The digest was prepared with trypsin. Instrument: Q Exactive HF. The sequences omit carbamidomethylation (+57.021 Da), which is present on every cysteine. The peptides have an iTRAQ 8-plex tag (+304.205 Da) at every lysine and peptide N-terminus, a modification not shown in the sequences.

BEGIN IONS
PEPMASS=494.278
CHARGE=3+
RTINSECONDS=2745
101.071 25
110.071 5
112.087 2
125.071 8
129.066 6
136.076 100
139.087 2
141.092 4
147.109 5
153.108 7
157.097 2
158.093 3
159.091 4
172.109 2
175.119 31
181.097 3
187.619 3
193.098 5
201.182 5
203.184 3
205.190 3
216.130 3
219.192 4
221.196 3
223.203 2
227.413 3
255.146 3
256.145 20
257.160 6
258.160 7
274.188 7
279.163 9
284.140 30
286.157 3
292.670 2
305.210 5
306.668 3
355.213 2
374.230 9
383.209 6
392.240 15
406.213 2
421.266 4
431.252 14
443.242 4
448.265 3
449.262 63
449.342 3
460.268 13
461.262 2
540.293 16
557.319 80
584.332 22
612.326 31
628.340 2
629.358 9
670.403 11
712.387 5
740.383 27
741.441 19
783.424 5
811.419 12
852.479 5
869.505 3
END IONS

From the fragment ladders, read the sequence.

The precursor at m/z 494.278, charge 3+, has a neutral mass of 1479.812 Da.

Here is the y series, read from the C-terminus and starting from water plus a proton (19.018):
y1 175.119: +156.101 = R
y2 274.188: +99.069 = V
y3 460.268: +186.080 = W
y4 557.319: +97.051 = P
y5 670.403: +113.084 = L/I
y6 741.441: +71.038 = A
y7 869.505: +128.064 = Q
From the last y ion to the intact peptide (MH+): 611.31 = a gap that fits C(+57.02) + F, after taking off the terminal +304.21 (order open)

Beginning at a proton (1.007), read the b ions from the N-terminus:
b1 392.240: +391.233 = S with the terminal +304.21
b2 449.262: +57.022 = G
b3 612.326: +163.064 = Y
b4 740.383: +128.057 = Q
b5 811.419: +71.036 = A

Sequence matched: SGYQALPWVR (theoretical mass 1479.814 Da). Telling L from I takes more than these masses.

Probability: 0.99
What each peak is: 175.119 [y1 +R], 274.188 [y2 +V], 460.268 [y3 +W], 557.319 [y4 +P], 279.163 [y4++], 670.403 [y5 +L], 741.441 [y6 +A], 869.505 [y7 +Q], 392.240 [b1 +S], 449.262 [b2 +G], 612.326 [b3 +Y], 740.383 [b4 +Q], 811.419 [b5 +A], 158.093 [y1-NH3], 257.160 [y2-NH3], 443.242 [y3-NH3], 540.293 [y4-NH3], 852.479 [y7-NH3], 431.252 [b2-H2O], 421.266 [a2], 584.332 [a3], 783.424 [a5], 256.145 [int. PW-CO], 258.160 [int. WV-CO], 284.140 [int. PW], 286.157 [int. WV], 383.209 [int. PWV], 101.071 [Imm-Q], 112.087 [Imm-R-NH3], 136.076 [Imm-Y], 159.091 [Imm-W], 305.210 [cleaved tag]